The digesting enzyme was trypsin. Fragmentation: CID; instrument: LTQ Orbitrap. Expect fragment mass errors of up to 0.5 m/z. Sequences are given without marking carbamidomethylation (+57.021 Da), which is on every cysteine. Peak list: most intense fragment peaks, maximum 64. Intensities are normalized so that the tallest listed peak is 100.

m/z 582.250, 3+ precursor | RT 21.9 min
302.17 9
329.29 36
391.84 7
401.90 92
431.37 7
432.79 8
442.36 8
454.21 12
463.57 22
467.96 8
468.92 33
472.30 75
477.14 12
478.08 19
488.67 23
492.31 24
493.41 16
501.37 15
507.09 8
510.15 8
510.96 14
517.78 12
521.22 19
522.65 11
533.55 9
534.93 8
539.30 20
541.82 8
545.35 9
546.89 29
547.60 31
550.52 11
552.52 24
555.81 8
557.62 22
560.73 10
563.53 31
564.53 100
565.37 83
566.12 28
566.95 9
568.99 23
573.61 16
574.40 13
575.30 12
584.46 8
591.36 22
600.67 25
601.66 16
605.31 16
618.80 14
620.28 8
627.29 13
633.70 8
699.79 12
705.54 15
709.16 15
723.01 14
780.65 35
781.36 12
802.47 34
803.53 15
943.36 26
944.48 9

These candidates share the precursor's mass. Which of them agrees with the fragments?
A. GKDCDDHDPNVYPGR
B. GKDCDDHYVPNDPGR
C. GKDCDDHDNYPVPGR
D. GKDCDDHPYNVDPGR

Answer A: GKDCDDHDPNVYPGR.

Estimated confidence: 99%
Annotated peaks: y3+ at 329.29 | y7++ at 401.90 | b8++ at 472.30 | y4+ at 492.31 | y14+++ at 563.53 | y5+ at 591.36 | b11++ at 627.29 | y6+ at 705.54 | y12++ at 723.01 | y13++ at 780.65 | y7+ at 802.47 | y7+ isotope at 803.53 | b8+ at 943.36 | b8+ isotope at 944.48